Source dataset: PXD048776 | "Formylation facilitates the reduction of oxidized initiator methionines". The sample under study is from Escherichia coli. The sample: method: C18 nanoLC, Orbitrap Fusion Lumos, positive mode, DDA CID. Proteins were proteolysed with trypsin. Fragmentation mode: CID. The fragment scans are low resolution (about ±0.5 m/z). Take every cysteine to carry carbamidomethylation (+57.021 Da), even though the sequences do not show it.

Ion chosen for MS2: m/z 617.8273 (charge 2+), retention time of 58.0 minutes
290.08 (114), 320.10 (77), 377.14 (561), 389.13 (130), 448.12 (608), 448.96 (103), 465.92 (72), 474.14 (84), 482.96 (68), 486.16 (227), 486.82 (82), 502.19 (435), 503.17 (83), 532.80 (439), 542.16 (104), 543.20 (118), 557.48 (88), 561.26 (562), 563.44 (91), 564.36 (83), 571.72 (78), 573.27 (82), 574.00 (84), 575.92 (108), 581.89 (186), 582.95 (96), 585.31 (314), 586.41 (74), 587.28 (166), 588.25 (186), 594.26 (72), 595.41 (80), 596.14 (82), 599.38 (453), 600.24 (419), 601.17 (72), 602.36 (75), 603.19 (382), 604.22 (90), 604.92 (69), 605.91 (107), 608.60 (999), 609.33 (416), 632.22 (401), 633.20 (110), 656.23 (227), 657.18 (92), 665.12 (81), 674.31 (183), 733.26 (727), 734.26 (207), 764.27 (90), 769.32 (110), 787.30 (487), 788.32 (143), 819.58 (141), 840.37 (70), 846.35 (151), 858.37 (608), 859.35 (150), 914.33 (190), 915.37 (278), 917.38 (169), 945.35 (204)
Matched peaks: 377.14 is y3; 448.12 is y4; 561.26 is y5; 632.22 is y6; 733.26 is y7; 846.35 is y8; 917.38 is y9; 532.80 is y10^2; 389.13 is b4; 502.19 is b5; 603.19 is b6; 674.31 is b7; 787.30 is b8; 858.37 is b9; 945.35 is b10; 543.20 is y5-18; 656.23 is b7-18; 769.32 is b8-18; 840.37 is b9-18; 474.14 is a5; 290.08 is y2 or a3; 608.60 is parent-18^2; 448.96 is y4 M+1; 503.17 is b5 M+1; 604.22 is b6 M+1; 633.20 is y6 M+1; 657.18 is b7-18 M+1; 734.26 is y7 M+1; 788.32 is b8 M+1; 859.35 is b9 M+1
Candidate sequences:
1. AVM(ox)ALTALASDR: 99%
Mass error: +1.1 ppm
Explained intensity: 64%
Bonds covered: 9 of 11
Measured neutral mass: 1233.640 Da
Stretches of unproven order: A1-V2, D11-R12